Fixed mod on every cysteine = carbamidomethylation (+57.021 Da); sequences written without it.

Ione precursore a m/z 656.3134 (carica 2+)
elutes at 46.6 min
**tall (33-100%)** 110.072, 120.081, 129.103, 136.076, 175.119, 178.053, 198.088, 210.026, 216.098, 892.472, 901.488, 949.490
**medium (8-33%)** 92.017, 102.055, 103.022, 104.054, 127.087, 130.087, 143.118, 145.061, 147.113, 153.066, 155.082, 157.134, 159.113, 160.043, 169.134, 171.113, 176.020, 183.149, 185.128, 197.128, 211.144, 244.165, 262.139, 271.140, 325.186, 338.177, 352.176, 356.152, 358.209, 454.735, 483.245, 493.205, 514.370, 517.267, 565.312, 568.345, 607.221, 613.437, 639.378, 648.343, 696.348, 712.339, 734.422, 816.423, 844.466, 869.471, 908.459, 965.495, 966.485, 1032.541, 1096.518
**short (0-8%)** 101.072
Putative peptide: GSAM[Oxidation]GPVMNYLR
Estimated probability: 0.50
Competing matches: GSAMGPVM[Oxidation]NYLR (confidence 0.50)
Source protein: Coilin (COIL, Q8RWK8)
Residues: 592-603
Taxon: Arabidopsis thaliana
Fragment annotation (top candidate): 198.09 b3-H2O, 949.49 y8, 136.08 imm Y, 892.47 y7, 175.12 y1, 216.10 b3, 565.31 y4, 104.05 imm M, 696.35 y5, 1096.52 y9, 145.06 b2

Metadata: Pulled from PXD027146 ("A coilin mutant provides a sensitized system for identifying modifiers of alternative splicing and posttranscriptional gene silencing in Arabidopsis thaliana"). Organism: Arabidopsis thaliana. Enzyme used for proteolysis: trypsin. Which instrument and fragmentation? Q Exactive and HCD.